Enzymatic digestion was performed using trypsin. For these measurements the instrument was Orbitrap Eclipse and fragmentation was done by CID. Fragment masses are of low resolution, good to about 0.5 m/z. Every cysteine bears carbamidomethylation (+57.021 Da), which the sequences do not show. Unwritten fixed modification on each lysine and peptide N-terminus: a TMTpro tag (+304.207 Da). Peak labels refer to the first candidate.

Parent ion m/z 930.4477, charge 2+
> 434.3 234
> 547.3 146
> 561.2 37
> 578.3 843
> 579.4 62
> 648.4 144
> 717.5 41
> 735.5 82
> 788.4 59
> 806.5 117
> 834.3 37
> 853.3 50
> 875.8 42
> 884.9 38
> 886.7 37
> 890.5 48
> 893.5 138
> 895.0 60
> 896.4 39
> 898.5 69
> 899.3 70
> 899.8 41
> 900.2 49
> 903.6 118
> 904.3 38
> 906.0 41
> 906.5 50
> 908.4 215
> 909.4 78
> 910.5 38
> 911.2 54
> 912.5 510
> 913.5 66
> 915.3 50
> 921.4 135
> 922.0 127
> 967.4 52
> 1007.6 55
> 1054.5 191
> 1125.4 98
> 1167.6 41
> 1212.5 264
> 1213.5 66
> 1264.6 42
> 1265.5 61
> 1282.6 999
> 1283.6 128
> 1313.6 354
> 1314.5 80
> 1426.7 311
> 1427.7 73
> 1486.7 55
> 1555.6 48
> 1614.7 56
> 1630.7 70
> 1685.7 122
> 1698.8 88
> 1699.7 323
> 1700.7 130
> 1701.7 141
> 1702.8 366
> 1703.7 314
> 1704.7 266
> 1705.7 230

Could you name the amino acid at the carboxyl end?
The residue is arginine (R).

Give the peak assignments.
| m/z | ion |
|---|---|
| 434.3 | b1 |
| 547.3 | b2 |
| 561.2 | y5-NH3 |
| 578.3 | y5 |
| 579.4 | y5 13C |
| 648.4 | b3 |
| 717.5 | b4-H2O |
| 735.5 | b4 |
| 788.4 | b5-H2O |
| 806.5 | b5 |
| 853.3 | y7 |
| 893.5 | b6 |
| 921.4 | precursor-H2O^2 |
| 967.4 | y8 |
| 1007.6 | b7 |
| 1054.5 | y9 |
| 1125.4 | y10 |
| 1167.6 | b8 |
| 1212.5 | y11 |
| 1213.5 | y11 13C |
| 1264.6 | b9-H2O |
| 1265.5 | b9-NH3 |
| 1282.6 | b9 |
| 1283.6 | b9 13C |
| 1313.6 | y12 |
| 1314.5 | y12 13C |
| 1426.7 | y13 |
| 1427.7 | y13 13C |
| 1486.7 | b11 |
| 1614.7 | b12 |
| 1685.7 | b13 |

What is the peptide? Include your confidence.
{"ELTSASNCDGFQAR": "secure"}

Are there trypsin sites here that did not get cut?
It has none.

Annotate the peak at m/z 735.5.
The m/z 735.5 peak is b4, meaning the first 4 residues (ELTS), charge 1+.

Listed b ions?
b1, b2, b3, b4, b5, b6, b7, b8, b9, b11, b12 and b13.

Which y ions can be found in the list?
y5, y7, y8, y9, y10, y11, y12 and y13.